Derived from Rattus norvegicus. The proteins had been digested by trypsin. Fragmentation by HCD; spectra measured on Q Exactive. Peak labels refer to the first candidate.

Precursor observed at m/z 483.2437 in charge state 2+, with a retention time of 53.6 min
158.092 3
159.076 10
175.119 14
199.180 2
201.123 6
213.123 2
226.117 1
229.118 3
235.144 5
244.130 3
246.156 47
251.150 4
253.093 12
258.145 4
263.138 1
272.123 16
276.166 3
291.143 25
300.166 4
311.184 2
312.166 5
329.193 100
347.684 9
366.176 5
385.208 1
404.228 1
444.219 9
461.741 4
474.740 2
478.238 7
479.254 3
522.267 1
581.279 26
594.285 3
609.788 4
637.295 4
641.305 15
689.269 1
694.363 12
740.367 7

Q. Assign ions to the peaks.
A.
- 158.092: y1-NH3
- 175.119: y1
- 244.130: a2
- 251.150: internal IH
- 253.093: internal HD
- 272.123: b2
- 291.143: y5(2+)
- 311.184: y3-H2O
- 312.166: y3-NH3
- 329.193: y3
- 347.684: y6(2+)
- 366.176: internal IHD
- 385.208: b3
- 404.228: y7(2+)
- 444.219: y4
- 522.267: b4
- 581.279: y5
- 637.295: b5
- 694.363: y6

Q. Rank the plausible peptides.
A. (carb)-DIIHDPGR
P(correct): 85%

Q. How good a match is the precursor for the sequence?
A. The calculated m/z is 483.2436, so the error is +0.2 ppm.

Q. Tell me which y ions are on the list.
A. y1, y3, y4, y5, y6 and y7.

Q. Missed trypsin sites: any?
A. No missed cleavages.

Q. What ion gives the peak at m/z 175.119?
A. It is y1 at m/z 175.119: the last residue (R), charge 1+.